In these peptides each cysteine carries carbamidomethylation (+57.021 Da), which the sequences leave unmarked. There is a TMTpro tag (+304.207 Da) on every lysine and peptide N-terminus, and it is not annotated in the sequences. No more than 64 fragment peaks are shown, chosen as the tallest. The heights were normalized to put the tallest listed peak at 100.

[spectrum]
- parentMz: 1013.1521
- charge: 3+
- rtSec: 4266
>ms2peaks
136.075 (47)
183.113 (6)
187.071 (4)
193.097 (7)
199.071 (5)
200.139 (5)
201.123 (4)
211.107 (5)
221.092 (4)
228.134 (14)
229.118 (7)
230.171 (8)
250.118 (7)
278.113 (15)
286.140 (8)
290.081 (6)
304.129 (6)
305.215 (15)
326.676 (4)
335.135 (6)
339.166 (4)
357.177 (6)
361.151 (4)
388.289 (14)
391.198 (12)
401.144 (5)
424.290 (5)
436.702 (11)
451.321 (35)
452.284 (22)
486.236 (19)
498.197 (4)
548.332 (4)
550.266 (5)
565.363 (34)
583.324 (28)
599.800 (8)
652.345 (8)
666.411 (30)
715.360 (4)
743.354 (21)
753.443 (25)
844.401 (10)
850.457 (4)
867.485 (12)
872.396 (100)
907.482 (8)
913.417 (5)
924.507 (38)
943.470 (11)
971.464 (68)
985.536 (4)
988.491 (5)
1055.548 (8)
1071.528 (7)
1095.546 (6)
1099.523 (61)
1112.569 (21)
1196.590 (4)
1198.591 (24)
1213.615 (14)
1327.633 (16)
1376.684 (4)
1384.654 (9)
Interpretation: FMCEVQVEGYNYTGMGNSTNK
Probability correct: 99%
Competing matches: -
Theoretical neutral mass: 3036.4277 Da | Matched intensity: 86% | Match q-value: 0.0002 | Protein's organism: Homo sapiens | Observed mass: 3036.434 Da | Stretches of unproven order: Y10-N11
Assignments:
872.396  b4
971.464  b5
1099.523  b6
136.075  immonium Y
924.507  y6
451.321  y1
565.363  y2
666.411  y3
583.324  b2
753.443  y4
1198.591  b7
452.284  b1
1112.569  y8
743.354  b3
1327.633  b8
305.215  cleaved tag
278.113  YN internal
228.134  VQ internal
1213.615  y9
867.485  y5
943.470  a5
844.401  a4
1384.654  b9
1055.548  y7
907.482  y6-17
286.140  VEG internal
1071.528  a6
229.118  EV internal
250.118  YN-28 internal
193.097  GY-28 internal
357.177  EVQ internal
335.135  GYN internal
1095.546  y8-17
290.081  CE internal
211.107  EV-18 internal
424.290  a1
200.139  VQ-28 internal
1196.590  y9-17
850.457  y5-17
221.092  GY internal
715.360  a3
201.123  EV-28 internal
498.197  GYNY internal
1376.684  y10
339.166  EVQ-18 internal
548.332  y2-17
187.071  EG internal

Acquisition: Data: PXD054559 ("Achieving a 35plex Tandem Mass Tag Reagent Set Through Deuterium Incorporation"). The sample originates from Homo sapiens. The sample: material: cells. Proteins were digested with trypsin. The experiment used HCD for fragmentation.